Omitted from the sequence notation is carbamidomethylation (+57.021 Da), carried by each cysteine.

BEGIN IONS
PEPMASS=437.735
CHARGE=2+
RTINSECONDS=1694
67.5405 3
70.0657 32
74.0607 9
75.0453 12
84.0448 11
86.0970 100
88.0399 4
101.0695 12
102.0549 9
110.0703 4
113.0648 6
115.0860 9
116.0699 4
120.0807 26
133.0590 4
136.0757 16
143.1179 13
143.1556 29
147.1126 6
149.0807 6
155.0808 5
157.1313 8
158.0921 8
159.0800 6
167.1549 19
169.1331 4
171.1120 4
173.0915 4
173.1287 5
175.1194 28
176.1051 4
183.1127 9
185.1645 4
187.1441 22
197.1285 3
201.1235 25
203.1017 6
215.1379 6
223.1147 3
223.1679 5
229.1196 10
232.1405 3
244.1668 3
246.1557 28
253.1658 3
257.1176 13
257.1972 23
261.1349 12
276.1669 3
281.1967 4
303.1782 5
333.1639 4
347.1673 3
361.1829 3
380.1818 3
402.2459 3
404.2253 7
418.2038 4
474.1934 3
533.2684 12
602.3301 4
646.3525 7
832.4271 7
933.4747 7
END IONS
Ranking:
  LDIEQTR [0.98]
Calculated monoisotopic mass: 873.4556 Da
Backbone bonds with an ion: 5 of 6
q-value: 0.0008
Matched peaks:
74.0607: Imm-T
84.0448: Imm-E-H2O
86.0970: Imm-L/I
88.0399: Imm-D
101.0695: Imm-Q
102.0549: Imm-E
158.0921: y1-NH3
175.1194: y1
201.1235: a2
229.1196: b2
276.1669: y2
404.2253: y3
533.2684: y4
646.3525: y5

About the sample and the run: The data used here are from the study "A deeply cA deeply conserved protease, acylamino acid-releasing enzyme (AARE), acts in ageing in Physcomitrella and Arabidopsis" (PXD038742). Sample conditions: organism: Physcomitrella patens. Proteins were subjected to digestion with trypsin. The measurements were made on Q Exactive.